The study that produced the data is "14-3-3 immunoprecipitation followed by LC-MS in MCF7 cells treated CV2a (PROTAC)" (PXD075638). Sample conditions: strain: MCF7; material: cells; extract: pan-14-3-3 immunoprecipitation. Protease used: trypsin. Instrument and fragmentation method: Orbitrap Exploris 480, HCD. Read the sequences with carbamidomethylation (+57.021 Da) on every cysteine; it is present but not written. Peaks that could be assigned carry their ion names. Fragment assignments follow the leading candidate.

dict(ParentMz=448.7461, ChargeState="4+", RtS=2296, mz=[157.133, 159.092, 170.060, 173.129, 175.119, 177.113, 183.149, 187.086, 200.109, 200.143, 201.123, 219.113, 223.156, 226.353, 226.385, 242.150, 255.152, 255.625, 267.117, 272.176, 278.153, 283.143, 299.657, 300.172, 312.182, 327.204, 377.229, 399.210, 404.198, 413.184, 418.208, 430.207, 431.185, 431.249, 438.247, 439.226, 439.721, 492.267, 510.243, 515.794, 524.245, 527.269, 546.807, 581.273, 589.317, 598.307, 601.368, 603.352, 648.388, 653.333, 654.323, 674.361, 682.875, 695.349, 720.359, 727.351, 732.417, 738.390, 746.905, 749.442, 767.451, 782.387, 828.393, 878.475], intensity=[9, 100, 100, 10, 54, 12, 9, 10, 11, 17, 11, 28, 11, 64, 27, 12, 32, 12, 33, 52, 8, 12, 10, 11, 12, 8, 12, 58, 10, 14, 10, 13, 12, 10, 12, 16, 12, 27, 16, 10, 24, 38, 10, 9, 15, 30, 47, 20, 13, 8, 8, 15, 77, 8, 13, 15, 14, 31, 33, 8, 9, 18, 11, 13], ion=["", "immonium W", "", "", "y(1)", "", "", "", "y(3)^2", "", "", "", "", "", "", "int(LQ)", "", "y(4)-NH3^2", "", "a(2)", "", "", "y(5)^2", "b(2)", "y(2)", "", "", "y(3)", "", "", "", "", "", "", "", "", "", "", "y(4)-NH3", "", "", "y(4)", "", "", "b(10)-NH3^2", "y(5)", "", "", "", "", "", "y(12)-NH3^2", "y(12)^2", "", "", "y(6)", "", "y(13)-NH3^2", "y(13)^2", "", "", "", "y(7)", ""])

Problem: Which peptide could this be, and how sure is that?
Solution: WLQGLRPLTEAQSHR, probability 0.99

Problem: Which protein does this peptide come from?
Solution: Ral guanine nucleotide dissociation stimulator-like 2 (RGL2, O15211), residues 491 to 505.

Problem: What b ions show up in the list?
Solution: b2.